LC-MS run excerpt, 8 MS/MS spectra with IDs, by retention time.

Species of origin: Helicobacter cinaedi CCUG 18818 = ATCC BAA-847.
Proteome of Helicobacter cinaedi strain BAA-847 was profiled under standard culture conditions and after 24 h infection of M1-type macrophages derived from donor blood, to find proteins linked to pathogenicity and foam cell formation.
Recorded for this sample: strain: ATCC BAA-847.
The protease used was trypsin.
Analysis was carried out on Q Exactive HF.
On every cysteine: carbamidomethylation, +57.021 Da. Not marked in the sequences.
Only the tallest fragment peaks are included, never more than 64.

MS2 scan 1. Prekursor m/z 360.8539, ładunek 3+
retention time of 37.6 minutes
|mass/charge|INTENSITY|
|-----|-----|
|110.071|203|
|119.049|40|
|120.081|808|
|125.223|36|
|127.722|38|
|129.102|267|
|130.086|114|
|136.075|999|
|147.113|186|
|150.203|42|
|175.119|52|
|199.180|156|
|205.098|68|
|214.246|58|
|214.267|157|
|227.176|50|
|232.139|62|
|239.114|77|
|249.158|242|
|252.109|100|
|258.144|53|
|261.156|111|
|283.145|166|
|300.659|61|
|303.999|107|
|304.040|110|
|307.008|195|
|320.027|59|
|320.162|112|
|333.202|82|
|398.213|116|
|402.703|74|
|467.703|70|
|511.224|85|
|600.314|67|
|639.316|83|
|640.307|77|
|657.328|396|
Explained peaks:
147.113  y1
261.156  y2
398.213  y3
600.314  y5
300.659  y5++
657.328  y6
402.703  y7++
129.102  y1-H2O
130.086  y1-NH3
639.316  y6-H2O
640.307  y6-NH3
320.162  y6-H2O++
249.158  a2
205.098  int(FG)
239.114  int(TH)
252.109  int(HN)
110.071  imm H
120.081  imm F
136.075  imm Y
Peptide: LYFGTTHNK
Confidence: 0.99
Residues whose order the peaks leave open: L1-Y2

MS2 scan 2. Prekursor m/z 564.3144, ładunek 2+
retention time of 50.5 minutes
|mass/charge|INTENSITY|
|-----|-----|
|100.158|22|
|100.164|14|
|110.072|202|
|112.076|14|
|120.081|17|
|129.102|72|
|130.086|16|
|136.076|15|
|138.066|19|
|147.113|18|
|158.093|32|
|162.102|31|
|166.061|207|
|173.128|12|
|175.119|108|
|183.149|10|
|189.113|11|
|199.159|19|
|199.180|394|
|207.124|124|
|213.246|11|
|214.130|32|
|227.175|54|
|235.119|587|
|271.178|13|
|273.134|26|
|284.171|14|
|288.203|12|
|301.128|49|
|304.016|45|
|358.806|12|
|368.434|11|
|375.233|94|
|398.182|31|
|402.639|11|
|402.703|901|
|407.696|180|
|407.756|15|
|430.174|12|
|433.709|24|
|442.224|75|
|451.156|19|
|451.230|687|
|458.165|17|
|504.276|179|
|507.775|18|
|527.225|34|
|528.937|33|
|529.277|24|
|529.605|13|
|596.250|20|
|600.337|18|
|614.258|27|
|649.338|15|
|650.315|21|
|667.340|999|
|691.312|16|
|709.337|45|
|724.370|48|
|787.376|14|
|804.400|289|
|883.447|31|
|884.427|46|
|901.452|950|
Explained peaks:
175.119  y1
288.203  y2
375.233  y3
504.276  y4
667.340  y5
804.400  y6
402.703  y6++
901.452  y7
451.230  y7++
507.775  y8++
227.175  b2
158.093  y1-NH3
271.178  y2-NH3
650.315  y5-NH3
787.376  y6-NH3
883.447  y7-H2O
884.427  y7-NH3
442.224  y7-H2O++
199.180  a2
207.124  int(PH-CO)
235.119  int(PH)
273.134  int(HY-CO)
301.128  int(HY)
398.182  int(PHY)
430.174  int(HYE)
527.225  int(PHYE)
614.258  int(PHYES)
110.072  imm H
136.076  imm Y
Peptide: IIPHYESIR
Confidence: 0.99
Residues whose order the peaks leave open: none

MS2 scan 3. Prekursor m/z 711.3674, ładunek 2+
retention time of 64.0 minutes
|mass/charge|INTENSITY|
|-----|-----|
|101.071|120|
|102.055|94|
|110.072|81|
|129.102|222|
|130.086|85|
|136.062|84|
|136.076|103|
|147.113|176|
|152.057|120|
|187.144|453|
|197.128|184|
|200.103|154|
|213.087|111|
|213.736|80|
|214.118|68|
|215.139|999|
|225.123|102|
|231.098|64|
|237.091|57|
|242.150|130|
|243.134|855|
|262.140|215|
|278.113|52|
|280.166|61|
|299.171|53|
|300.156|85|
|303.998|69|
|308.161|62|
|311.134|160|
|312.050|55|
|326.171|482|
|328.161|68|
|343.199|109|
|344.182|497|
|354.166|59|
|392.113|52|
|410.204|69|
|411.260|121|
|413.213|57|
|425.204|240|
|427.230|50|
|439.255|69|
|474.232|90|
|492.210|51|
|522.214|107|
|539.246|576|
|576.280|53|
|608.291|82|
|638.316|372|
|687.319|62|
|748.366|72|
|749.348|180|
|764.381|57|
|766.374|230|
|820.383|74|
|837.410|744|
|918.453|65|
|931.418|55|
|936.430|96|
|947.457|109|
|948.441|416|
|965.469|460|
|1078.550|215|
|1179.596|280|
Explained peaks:
147.113  y1
262.140  y2
425.204  y3
539.246  y4
638.316  y5
766.374  y6
837.410  y7
965.469  y8
1078.550  y9
1179.596  y10
243.134  b2
344.182  b3
129.102  y1-H2O
130.086  y1-NH3
522.214  y4-NH3
748.366  y6-H2O
749.348  y6-NH3
820.383  y7-NH3
410.204  y7-H2O++
947.457  y8-H2O
948.441  y8-NH3
474.232  y8-H2O++
225.123  b2-H2O
326.171  b3-H2O
439.255  b4-H2O
215.139  a2
200.103  int(QA)
213.087  int(ET-H2O)
214.118  int(VN)
231.098  int(ET)
242.150  int(LQ)
278.113  int(NY)
299.171  int(AQV)
328.161  int(QAQ)
343.199  int(TLQ)
413.213  int(AQVN)
427.230  int(QAQV)
492.210  int(VNYD)
101.071  imm Q
102.055  imm E
136.076  imm Y
Peptide: LETLQAQVNYDK
Confidence: 0.99
Organism: Helicobacter cinaedi; Residues whose order the peaks leave open: L1-E2

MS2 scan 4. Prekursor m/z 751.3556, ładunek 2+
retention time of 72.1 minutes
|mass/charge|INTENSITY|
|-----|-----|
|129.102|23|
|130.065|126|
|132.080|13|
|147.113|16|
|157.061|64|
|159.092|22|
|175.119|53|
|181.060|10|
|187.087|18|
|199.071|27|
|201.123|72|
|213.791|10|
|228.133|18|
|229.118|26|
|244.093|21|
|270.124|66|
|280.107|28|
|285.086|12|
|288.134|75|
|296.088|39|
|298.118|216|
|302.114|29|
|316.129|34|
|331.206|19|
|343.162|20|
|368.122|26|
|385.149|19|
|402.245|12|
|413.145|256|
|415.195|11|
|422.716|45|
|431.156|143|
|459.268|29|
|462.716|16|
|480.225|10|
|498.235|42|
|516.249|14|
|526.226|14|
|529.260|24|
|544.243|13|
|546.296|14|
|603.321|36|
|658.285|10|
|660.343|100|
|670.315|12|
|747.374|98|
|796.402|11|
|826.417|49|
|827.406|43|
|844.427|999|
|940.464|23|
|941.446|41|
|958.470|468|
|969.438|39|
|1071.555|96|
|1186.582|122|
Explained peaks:
175.119  y1
331.206  y3
402.245  y4
459.268  y5
546.296  y6
603.321  y7
660.343  y8
747.374  y9
844.427  y10
422.716  y10++
958.470  y11
1071.555  y12
1186.582  y13
316.129  b2
431.156  b3
544.243  b4
658.285  b5
826.417  y10-H2O
827.406  y10-NH3
940.464  y11-H2O
941.446  y11-NH3
298.118  b2-H2O
413.145  b3-H2O
526.226  b4-H2O
288.134  a2
516.249  a4
201.123  int(DI-CO)
228.133  int(IN)
229.118  int(DI)
302.114  int(WD)
343.162  int(DIN)
415.195  int(WDI)
159.092  imm W
Peptide: EWDINPSGGSGAGVR
Confidence: 0.99
Residues whose order the peaks leave open: E1-W2, G13-V14

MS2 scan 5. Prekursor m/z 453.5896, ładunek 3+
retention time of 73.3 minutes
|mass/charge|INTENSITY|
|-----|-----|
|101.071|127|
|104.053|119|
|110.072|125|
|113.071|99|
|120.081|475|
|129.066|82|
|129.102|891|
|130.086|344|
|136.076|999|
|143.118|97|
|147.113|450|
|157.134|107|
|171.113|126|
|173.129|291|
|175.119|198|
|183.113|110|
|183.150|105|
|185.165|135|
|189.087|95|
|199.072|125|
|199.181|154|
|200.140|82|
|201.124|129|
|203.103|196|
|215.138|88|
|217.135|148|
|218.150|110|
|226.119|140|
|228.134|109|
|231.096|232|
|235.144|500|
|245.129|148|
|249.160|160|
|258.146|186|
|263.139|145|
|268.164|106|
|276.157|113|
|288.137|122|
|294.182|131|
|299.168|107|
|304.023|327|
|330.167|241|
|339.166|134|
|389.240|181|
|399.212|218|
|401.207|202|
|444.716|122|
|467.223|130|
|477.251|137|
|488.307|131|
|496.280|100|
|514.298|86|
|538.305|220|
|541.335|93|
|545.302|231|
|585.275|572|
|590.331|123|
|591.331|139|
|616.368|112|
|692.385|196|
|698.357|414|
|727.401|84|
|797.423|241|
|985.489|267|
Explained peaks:
147.113  y1
276.157  y2
389.240  y3
488.307  y4
616.368  y5
231.096  b2
330.167  b3
401.207  b4
129.102  y1-H2O
130.086  y1-NH3
258.146  y2-H2O
727.401  y6-NH3
496.280  b5-H2O
203.103  a2
101.071  imm Q
Peptide: TEVALTQQVLEK
Confidence: 0.99
Organism: Helicobacter cinaedi; Residues whose order the peaks leave open: T1-E2, L5-Q7
Looks chimeric with: VYIGMVIGEHSR (3+), giving y1 175.119, b2 263.139, y3 399.212, y5 585.275, y6 698.357, y7 797.423, y9 985.489

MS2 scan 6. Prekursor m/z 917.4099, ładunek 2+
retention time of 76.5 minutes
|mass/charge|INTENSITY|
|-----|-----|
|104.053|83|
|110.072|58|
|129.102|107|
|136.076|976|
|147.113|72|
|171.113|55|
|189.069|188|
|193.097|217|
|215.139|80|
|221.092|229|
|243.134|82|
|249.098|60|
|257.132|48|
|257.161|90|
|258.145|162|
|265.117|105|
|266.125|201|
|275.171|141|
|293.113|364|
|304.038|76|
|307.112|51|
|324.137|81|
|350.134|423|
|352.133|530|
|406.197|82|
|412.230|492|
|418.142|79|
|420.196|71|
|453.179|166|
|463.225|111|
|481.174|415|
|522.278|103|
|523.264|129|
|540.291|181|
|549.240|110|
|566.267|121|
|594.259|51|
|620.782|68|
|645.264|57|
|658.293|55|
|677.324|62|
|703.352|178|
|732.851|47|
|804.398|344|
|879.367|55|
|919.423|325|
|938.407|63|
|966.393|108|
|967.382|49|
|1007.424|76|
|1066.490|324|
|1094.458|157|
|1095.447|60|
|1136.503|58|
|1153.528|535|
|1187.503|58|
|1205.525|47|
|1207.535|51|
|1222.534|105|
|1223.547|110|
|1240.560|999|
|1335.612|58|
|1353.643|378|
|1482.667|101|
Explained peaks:
147.113  y1
275.171  y2
412.230  y3
540.291  y4
703.352  y5
804.398  y6
919.423  y7
1066.490  y8
1153.528  y9
1240.560  y10
620.782  y10++
1353.643  y11
677.324  y11++
189.069  b2
352.133  b3
481.174  b4
594.259  b5
129.102  y1-H2O
257.161  y2-H2O
258.145  y2-NH3
522.278  y4-H2O
523.264  y4-NH3
1136.503  y9-NH3
324.137  a3
453.179  a4
566.267  a5
193.097  int(GY-CO)
215.139  int(EL-CO)
221.092  int(GY)
243.134  int(EL)
265.117  int(TY)
266.125  int(QH)
293.113  int(YE)
350.134  int(GYE)
406.197  int(YEL)
104.053  imm M
110.072  imm H
136.076  imm Y
Peptide: MGYELSSFDTYQHQK
Confidence: 0.99
Organism: Helicobacter cinaedi; Residues whose order the peaks leave open: M1-G2

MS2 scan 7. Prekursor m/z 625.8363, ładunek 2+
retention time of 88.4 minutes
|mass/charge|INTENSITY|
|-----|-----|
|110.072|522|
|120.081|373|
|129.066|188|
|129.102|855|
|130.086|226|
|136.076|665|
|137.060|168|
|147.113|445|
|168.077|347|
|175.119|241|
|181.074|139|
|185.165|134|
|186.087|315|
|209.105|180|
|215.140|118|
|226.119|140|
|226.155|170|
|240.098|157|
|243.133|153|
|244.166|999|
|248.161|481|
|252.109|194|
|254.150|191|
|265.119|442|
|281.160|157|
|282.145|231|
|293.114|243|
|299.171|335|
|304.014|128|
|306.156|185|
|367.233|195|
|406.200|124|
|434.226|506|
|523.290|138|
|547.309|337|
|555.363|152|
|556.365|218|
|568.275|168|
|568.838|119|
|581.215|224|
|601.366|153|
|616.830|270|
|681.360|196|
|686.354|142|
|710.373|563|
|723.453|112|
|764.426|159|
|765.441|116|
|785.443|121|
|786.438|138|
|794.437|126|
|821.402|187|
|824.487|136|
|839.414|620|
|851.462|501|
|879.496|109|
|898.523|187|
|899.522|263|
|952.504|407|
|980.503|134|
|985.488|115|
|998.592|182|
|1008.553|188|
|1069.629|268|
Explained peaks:
147.113  y1
248.161  y2
434.226  y4
547.309  y5
710.373  y6
839.414  y7
952.504  y8
186.087  b2
299.171  b3
129.102  y1-H2O
130.086  y1-NH3
821.402  y7-H2O
168.077  b2-H2O
281.160  b3-H2O
282.145  b3-NH3
523.290  b5-H2O
686.354  b6-H2O
616.830  parent-H2O++
406.200  int(IEY)
136.076  imm Y
Peptide: QGIIEYLGETK
Confidence: 0.99
Residues whose order the peaks leave open: Q1-G2, G8-E9

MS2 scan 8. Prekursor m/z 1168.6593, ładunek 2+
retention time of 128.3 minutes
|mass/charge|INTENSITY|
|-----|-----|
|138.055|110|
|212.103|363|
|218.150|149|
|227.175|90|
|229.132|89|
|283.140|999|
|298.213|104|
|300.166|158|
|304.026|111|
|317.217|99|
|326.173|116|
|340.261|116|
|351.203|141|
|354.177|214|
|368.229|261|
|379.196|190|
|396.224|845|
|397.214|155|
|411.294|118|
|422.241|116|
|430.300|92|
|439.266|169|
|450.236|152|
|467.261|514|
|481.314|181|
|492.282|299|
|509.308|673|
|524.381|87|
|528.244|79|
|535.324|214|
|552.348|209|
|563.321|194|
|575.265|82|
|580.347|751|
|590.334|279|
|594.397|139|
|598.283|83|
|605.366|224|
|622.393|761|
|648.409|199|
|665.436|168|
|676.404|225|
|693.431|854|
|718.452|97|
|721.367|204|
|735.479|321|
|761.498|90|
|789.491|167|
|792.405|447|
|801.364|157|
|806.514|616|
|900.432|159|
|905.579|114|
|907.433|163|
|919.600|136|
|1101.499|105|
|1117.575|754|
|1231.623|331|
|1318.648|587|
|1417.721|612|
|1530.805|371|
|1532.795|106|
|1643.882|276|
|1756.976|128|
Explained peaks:
218.150  y2
317.217  y3
430.300  y4
590.334  y5
721.367  y6
792.405  y7
907.433  y8
1117.575  y10
1231.623  y11
1318.648  y12
1417.721  y13
1530.805  y14
1643.882  y15
1756.976  y16
396.224  b4
467.261  b5
580.347  b6
693.431  b7
806.514  b8
919.600  b9
379.196  b4-NH3
450.236  b5-NH3
563.321  b6-NH3
676.404  b7-NH3
789.491  b8-NH3
368.229  a4
439.266  a5
552.348  a6
665.436  a7
212.103  int(PN)
227.175  int(LL)
283.140  int(APN)
298.213  int(ALL)
326.173  int(PLD)
340.261  int(LLL)
354.177  int(APNA)
411.294  int(ALLL)
509.308  int(PNALL)
622.393  int(PNALLL)
Peptide: IAPNALLLIVSNPLDAMCLVAK
Confidence: 0.99
Organism: Helicobacter cinaedi; Residues whose order the peaks leave open: I1-N4, P13-L14, A21-K22